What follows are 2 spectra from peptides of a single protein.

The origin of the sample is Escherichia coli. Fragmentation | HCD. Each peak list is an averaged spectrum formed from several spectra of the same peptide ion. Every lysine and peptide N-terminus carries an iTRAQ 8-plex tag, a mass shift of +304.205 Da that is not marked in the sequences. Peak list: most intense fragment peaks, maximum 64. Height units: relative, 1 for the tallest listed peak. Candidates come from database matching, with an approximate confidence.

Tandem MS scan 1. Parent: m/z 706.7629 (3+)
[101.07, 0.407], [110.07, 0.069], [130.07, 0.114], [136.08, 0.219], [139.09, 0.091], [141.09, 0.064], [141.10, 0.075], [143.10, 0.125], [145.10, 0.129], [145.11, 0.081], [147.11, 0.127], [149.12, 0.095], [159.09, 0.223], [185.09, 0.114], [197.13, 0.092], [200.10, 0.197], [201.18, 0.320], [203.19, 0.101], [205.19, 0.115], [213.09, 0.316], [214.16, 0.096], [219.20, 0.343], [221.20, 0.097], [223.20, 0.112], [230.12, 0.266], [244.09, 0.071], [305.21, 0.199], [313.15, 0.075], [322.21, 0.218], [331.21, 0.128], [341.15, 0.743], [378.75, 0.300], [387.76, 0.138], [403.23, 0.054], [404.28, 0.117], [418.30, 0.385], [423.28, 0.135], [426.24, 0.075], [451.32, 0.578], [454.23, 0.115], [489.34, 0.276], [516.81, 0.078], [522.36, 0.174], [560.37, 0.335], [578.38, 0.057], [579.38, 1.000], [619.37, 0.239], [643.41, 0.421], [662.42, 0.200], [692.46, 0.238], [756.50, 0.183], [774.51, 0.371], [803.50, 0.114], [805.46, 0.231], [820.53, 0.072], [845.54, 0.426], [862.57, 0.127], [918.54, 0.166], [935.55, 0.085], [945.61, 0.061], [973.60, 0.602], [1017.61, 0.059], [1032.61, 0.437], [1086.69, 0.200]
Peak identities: 451.32: y1 +K, 522.36: y2 +A, 579.38: y3 +G, 692.46: y4 +I, 820.53: y5 +Q, 935.55: y6 +D, 1032.61: y7 +P, 516.81: y7^2, 418.30: b1 +L, 489.34: b2 +A, 560.37: b3 +A, 774.51: b5 +TI, 845.54: b6 +A, 973.60: b7 +Q, 1086.69: b8 +L, 803.50: y5-NH3, 643.41: b4-H2O, 756.50: b5-H2O, 945.61: a7, 185.09: int PD-CO, 200.10: int AQ, 213.09: int PD, 244.09: int DQ, 341.15: int PDQ, 454.23: int QLPD, 101.07: imm Q, 305.21: intact tag
Proposed peptide: LAATIAQLPDQIGAK (prob. 99%)

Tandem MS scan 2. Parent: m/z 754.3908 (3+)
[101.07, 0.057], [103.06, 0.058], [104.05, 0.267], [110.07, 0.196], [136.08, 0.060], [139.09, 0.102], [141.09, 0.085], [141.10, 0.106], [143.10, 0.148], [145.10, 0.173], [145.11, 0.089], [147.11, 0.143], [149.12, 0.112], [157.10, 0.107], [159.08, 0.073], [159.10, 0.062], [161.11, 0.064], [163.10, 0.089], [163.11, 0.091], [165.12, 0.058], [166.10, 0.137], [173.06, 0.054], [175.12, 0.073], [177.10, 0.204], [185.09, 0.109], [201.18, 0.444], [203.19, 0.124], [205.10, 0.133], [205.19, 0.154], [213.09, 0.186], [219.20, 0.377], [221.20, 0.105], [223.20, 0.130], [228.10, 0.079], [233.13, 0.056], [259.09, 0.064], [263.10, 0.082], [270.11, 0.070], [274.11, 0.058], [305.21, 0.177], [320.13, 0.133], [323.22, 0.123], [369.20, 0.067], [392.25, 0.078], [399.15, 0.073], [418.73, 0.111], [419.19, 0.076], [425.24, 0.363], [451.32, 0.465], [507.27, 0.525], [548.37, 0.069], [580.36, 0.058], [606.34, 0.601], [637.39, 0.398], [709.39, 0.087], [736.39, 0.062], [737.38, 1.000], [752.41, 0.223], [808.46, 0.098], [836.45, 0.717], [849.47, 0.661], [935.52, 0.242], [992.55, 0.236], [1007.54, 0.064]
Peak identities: 451.32: y1 +K, 580.36: y2 +E, 637.39: y3 +G, 752.41: y4 +D, 849.47: y5 +P, 425.24: y5^2, 1007.54: y7 +GT, 392.25: b1 +S, 507.27: b2 +D, 606.34: b3 +V, 737.38: b4 +M, 836.45: b5 +V, 935.52: b6 +V, 992.55: b7 +G, 709.39: a4, 808.46: a5, 157.10: int VG, 159.08: int GT, 173.06: int DG, 177.10: int GF-CO, 185.09: int PD-CO, 205.10: int GF, 213.09: int PD, 263.10: int FD, 270.11: int PDG, 274.11: int DGT, 320.13: int GFD, 399.15: int PDGE, 419.19: int VGFD, 104.05: imm M, 305.21: intact tag
Proposed peptide: SDVMVVGFDGTPDGEK (prob. 99%)

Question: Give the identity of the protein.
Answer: Ribose import binding protein RbsB (rbsB, P02925).

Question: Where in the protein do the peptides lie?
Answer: SDVMVVGFDGTPDGEK (232-247), LAATIAQLPDQIGAK (254-268).

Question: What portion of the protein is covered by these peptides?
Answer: The coverage comes to 31 of 296 residues, or 10%.